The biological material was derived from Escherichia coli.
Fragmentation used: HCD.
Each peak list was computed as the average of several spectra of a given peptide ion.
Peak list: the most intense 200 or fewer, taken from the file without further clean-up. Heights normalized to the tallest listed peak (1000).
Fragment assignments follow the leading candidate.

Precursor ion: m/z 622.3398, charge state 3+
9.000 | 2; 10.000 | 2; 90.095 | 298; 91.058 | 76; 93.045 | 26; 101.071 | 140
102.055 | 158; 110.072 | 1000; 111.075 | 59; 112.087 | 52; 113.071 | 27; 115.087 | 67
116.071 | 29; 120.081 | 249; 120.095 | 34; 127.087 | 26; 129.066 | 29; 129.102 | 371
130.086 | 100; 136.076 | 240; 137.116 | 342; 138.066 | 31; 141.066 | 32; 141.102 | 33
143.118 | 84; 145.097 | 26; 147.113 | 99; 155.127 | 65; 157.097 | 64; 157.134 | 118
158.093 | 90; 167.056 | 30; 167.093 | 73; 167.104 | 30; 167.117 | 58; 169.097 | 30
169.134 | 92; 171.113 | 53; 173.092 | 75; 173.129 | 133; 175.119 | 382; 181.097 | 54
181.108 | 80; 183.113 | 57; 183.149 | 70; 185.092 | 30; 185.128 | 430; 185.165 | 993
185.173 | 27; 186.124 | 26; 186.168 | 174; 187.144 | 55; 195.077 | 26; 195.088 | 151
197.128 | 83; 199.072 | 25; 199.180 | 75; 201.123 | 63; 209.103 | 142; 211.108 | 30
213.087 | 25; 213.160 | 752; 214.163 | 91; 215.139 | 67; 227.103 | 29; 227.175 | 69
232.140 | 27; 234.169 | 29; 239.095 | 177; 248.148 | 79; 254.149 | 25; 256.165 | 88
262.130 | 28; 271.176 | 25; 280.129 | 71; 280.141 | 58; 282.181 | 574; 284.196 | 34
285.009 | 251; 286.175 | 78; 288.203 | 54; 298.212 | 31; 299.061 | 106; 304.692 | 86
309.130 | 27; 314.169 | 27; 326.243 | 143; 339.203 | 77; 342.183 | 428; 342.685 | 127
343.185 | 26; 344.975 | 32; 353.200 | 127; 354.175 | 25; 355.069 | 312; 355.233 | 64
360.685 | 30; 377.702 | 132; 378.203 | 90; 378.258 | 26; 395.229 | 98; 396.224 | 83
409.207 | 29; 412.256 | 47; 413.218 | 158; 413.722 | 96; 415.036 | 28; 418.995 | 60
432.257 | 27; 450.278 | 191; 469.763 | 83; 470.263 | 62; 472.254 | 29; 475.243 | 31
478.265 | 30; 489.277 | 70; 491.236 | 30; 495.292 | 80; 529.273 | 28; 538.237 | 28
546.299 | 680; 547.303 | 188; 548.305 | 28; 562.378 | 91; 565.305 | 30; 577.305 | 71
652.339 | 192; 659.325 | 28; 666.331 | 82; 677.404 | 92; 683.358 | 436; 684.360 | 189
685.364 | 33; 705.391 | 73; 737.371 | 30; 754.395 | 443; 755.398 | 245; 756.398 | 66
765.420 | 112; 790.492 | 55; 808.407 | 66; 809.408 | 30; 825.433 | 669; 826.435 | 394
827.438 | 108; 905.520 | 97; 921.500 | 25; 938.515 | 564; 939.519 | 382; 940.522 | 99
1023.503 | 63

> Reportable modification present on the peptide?
Yes. Modification entry: oxidation on M1 and a heavy SILAC label on R6.

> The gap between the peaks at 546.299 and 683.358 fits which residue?
Gap 137.059: histidine (H), residue mass 137.059.

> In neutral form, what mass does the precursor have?
Mass (neutral) 1863.998 Da, computed as (m/z − 1.00728) × 3.

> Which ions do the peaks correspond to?
175.12 y1 +R, 288.20 y2 +L, 489.28 y4 +NS, 546.30 y5 +G, 683.36 y6 +H, 342.18 y6^2, 754.40 y7 +A, 377.70 y7^2, 825.43 y8 +A, 413.22 y8^2, 938.52 y9 +I, 469.76 y9^2, 158.09 y1-NH3, 271.18 y2-NH3, 472.25 y4-NH3, 529.27 y5-NH3, 666.33 y6-NH3, 737.37 y7-NH3, 808.41 y8-NH3, 256.17 int(IAA), 280.14 int(AAH), 298.21 int(IIA), 309.13 int(HGN), 326.24 int(VII), 395.23 int(ER(+10)V), 102.06 imm(E), 110.07 imm(H), 112.09 imm(R-NH3), 111.08 imm(H) 13C, 342.69 y6^2 13C, 343.19 y6^2 13C2, 378.20 y7^2 13C, 413.72 y8^2 13C, 470.26 y9^2 13C, 547.30 y5 13C, 548.31 y5 13C2, 684.36 y6 13C, 685.36 y6 13C2, 755.40 y7 13C, 756.40 y7 13C2, 809.41 y8-NH3 13C, 826.44 y8 13C, 827.44 y8 13C2, 939.52 y9 13C, 940.52 y9 13C2

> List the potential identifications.
M(ox)KSGER(+10)VIIAAHGNSLR
Estimated probability: 99%

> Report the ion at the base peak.
The m/z 110.072 peak is imm(H), meaning the immonium ion of histidine.

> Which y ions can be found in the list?
y1, y2, y4, y5, y6, y7, y8 and y9.

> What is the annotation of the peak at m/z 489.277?
m/z 489.277 is due to y4, that is, the last 4 residues (NSLR), charge 1+.

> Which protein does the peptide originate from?
2,3-bisphosphoglycerate-dependent phosphoglycerate mutase (gpmA, P62707), residues 173 to 189.